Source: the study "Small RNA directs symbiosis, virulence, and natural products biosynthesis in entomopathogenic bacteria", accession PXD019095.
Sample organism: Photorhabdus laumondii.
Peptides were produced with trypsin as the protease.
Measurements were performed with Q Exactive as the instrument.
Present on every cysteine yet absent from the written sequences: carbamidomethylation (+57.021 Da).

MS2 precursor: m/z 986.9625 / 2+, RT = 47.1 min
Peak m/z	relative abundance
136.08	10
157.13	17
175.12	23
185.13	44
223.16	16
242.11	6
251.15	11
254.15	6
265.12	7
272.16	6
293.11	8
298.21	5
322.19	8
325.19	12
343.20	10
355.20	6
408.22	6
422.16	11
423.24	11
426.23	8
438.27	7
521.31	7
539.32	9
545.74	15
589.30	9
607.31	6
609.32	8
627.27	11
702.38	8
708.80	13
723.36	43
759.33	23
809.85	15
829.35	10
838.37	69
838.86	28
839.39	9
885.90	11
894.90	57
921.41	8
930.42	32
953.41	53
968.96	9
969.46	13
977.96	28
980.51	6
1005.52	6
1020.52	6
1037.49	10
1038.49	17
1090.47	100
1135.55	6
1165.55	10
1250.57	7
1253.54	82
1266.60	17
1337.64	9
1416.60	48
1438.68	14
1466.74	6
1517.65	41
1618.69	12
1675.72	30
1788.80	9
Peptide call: IALGTTYYHDDNWTFR - confident
Modified residues: none; Molecular formula: C91H125N23O27; Theoretical neutral mass: 1971.9115 Da; Backbone bonds with an ion: 15 of 15; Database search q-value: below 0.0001; Stretches of unproven order: none
Peak identities:
ion	m/z
y1	175.12
y2	322.19
y3	423.24
y4	609.32
y5	723.36
y7	953.41
y8	1090.47
y8^2	545.74
y9	1253.54
y9^2	627.27
y10	1416.60
y10^2	708.80
y11	1517.65
y11^2	759.33
y12	1618.69
y12^2	809.85
y13	1675.72
y14	1788.80
y14^2	894.90
y15^2	930.42
b2	185.13
b3	298.21
b9	1020.52
b10	1135.55
b11	1250.57
y13-18^2	829.35
y14-18^2	885.90
y15-18^2	921.41
b5-18	438.27
b6-18	539.32
b7-18	702.38
a2	157.13
p-18^2	977.96
internal-LGT-18	254.15
internal-TY	265.12
internal-LGT	272.16
internal-ALGT	343.20
imm. Y	136.08